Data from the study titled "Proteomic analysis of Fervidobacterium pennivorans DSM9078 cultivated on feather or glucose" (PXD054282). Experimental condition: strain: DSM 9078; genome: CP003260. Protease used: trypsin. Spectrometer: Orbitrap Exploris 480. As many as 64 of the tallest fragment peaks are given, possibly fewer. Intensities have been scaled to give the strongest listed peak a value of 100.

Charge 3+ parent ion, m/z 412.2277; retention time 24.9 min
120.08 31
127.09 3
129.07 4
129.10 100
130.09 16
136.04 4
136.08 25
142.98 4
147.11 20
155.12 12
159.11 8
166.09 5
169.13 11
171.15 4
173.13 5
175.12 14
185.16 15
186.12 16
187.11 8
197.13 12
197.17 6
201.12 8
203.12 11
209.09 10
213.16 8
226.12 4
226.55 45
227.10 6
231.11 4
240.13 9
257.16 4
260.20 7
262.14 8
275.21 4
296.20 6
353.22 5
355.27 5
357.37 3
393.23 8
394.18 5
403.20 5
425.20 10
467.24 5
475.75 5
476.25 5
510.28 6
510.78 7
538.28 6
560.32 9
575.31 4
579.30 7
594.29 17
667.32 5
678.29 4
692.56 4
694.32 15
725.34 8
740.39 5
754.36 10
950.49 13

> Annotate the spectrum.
{"129.10": "a2", "136.08": "imm(Y)", "147.11": "y1", "130.09": "y1-NH3", "950.49": "y8", "754.36": "y6", "425.20": "y3", "262.14": "y2", "538.28": "y4", "476.25": "y8++ M+1", "475.75": "y8++", "667.32": "y5"}

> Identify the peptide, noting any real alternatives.
VGKPVSEIYDK
Certainty: almost certain